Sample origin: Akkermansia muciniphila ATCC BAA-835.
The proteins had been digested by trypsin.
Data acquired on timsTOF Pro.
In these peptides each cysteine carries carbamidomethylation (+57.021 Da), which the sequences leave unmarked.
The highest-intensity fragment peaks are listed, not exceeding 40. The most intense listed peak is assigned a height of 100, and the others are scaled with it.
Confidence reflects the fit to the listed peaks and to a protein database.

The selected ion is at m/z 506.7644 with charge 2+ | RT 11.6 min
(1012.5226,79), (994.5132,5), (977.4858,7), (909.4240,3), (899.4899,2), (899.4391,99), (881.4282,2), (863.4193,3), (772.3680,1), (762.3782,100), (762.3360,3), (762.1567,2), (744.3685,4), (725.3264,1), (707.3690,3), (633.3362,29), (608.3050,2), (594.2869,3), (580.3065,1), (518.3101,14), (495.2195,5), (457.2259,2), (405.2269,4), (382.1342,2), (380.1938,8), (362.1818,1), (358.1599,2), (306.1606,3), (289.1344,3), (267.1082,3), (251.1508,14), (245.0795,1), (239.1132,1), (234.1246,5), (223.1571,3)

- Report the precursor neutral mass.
  Result 1011.514 Da; calc: (m/z − 1.00728) × 2.

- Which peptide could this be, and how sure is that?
  1. LHEDLVMR - near certain

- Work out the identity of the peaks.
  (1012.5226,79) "parent", (994.5132,5) "n/a", (977.4858,7) "n/a", (909.4240,3) "n/a", (899.4899,2) "n/a", (899.4391,99) "y7", (881.4282,2) "y7-H2O", (863.4193,3) "n/a", (772.3680,1) "n/a", (762.3782,100) "y6", (762.3360,3) "n/a", (762.1567,2) "n/a", (744.3685,4) "y6-H2O", (725.3264,1) "n/a", (707.3690,3) "b6", (633.3362,29) "y5", (608.3050,2) "b5", (594.2869,3) "n/a", (580.3065,1) "a5", (518.3101,14) "y4", (495.2195,5) "b4", (457.2259,2) "internal EDLV", (405.2269,4) "y3", (382.1342,2) "internal HED", (380.1938,8) "b3", (362.1818,1) "b3-H2O", (358.1599,2) "internal EDL", (306.1606,3) "y2", (289.1344,3) "y2-NH3", (267.1082,3) "internal HE", (251.1508,14) "b2", (245.0795,1) "n/a", (239.1132,1) "internal HE-CO", (234.1246,5) "n/a", (223.1571,3) "a2"

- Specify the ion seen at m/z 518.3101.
  The peak at m/z 518.3101 comes from y4, that is, the last 4 residues (LVMR), charge 1+.

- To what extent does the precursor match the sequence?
  The mass error is -2.9 ppm, as the calculated m/z is 506.7659.

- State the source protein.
  Small ribosomal subunit protein uS3 (rpsC, B2UMT3), residues 33 to 40.